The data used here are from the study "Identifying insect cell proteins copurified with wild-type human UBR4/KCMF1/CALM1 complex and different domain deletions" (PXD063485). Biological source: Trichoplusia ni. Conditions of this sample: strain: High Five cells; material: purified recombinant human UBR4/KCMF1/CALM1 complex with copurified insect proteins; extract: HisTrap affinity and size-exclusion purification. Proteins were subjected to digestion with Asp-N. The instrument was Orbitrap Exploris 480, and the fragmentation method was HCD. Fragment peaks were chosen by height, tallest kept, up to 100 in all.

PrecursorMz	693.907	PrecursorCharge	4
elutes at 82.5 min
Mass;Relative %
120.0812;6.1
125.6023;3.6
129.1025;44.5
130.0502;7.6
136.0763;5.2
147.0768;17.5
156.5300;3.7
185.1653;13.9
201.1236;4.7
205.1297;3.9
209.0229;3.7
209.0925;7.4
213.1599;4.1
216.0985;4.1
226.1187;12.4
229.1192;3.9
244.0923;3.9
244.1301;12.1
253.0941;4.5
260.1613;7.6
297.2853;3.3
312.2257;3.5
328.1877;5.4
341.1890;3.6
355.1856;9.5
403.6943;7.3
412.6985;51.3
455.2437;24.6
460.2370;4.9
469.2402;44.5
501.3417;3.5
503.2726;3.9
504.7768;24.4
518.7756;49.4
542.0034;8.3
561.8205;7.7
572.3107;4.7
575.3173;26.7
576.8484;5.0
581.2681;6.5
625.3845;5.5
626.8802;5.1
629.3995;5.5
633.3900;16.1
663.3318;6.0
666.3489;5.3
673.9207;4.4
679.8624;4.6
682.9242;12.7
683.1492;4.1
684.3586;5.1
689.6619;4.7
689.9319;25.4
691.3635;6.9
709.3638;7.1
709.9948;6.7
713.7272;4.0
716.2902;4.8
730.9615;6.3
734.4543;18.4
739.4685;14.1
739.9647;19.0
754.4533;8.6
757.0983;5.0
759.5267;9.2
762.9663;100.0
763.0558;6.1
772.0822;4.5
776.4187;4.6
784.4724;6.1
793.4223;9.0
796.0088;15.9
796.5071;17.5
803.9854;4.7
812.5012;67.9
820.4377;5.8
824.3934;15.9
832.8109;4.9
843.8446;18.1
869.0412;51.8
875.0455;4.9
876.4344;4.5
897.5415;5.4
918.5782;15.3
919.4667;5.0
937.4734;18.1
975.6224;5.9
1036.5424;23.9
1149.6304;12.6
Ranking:
1. DKSQIHDIVLVGGSTRIPKVQKLLQ 99%
PTMs: none; Intensity explained: 59%; Measured neutral mass: 2771.599 Da; Order taken from the database: D1-K2, S3-I5, G13-V20, K22-L23
Peak identities:
- y1-NH3, 130.05
- y1, 147.08
- IV-CO internal, 185.17
- DI-CO internal, 201.12
- IV internal, 213.16
- SQ internal, 216.10
- b2-H2O, 226.12
- DI internal, 229.12
- b2, 244.13
- HD internal, 253.09
- y2, 260.16
- DIV internal, 328.19
- b6++, 355.19
- b7-H2O++, 403.69
- b7++, 412.70
- b8-H2O++, 460.24
- b8++, 469.24
- y4, 501.34
- b9++, 518.78
- y15+++, 542.00
- b5, 572.31
- b10++, 575.32
- y5, 629.40
- b6, 709.36
- y13++, 734.45
- y14-NH3++, 754.45
- y14++, 762.97
- y15-NH3++, 803.99
- y15++, 812.50
- b7, 824.39
- y16++, 869.04
- y17++, 918.58
- b8-H2O, 919.47
- b8, 937.47
- b9, 1036.54
- b10, 1149.63